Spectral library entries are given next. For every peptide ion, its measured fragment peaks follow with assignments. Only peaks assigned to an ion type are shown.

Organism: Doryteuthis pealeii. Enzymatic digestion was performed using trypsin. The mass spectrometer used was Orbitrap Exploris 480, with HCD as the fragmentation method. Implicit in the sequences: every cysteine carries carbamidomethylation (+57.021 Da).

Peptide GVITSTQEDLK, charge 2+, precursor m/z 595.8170
129.102	100	a2
130.086	24	y1-NH3
147.113	47	y1
157.097	30	b2
260.197	20	y2
270.181	12	b3
371.229	6	b4
373.135	6	QED internal
375.224	10	y3
474.183	7	TQED internal
504.267	13	y4
615.300	6	y5-NH3
632.326	10	y5
733.372	23	y6
820.404	59	y7
903.442	7	y8-H2O
921.452	86	y8
1034.538	19	y9
Confidence in the match: firm

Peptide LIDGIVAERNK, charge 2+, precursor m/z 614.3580
129.102	10	y1-H2O
130.086	6	y1-NH3
143.118	5	GI-CO internal
147.113	9	y1
171.113	4	GI internal
199.181	85	a2
201.124	4	ID-CO internal
227.176	19	b2
229.118	4	ID internal
286.140	23	IDG internal
342.203	7	b3
358.706	5	y6^2+
371.229	5	a4
381.214	3	b4-H2O
385.208	4	DGIV internal
399.224	14	b4
417.257	7	y3
443.759	6	y8^2+
484.314	7	a5
501.272	8	y9^2+
512.307	2	b5
546.300	7	y4
557.814	6	y10^2+
600.311	4	y5-NH3
617.337	34	y5
698.392	2	y6-H2O
699.378	5	y6-NH3
716.405	67	y6
829.489	8	y7
869.485	4	y8-NH3
886.510	42	y8
983.528	6	y9-H2O
984.513	10	y9-NH3
1001.538	100	y9
1114.623	7	y10
Confidence in the match: firm